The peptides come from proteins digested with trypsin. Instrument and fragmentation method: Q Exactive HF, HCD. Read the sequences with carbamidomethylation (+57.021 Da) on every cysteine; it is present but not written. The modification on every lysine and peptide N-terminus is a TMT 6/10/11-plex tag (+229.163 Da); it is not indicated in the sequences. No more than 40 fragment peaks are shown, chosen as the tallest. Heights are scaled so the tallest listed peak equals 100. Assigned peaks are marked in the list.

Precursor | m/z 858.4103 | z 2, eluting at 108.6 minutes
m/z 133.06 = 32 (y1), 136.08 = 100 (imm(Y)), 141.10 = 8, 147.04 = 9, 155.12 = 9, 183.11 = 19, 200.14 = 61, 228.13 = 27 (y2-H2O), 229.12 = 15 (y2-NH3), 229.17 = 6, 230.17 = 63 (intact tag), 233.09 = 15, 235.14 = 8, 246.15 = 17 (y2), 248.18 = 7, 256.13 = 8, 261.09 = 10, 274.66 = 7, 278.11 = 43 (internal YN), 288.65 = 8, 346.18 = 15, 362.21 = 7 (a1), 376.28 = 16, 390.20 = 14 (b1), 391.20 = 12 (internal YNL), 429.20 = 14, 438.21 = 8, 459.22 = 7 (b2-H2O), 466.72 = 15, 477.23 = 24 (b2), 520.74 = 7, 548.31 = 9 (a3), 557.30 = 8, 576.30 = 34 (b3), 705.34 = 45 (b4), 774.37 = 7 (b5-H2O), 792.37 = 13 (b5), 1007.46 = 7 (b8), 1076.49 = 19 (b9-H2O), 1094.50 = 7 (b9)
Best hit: CSVESTGGSVYNLN
How sure: confident, 99%
Alternatives: nothing close
Modifications: only the fixed ones
Molecular formula: C68[13C]4H115N18[15N]O27S
Calculated monoisotopic mass: 1714.8035 Da
Explained intensity: 66%
Cleavages seen: 9 of 13
Cleavage: one end was not made by the enzyme
Residues the ladder does not order: T6-G8, V10-N12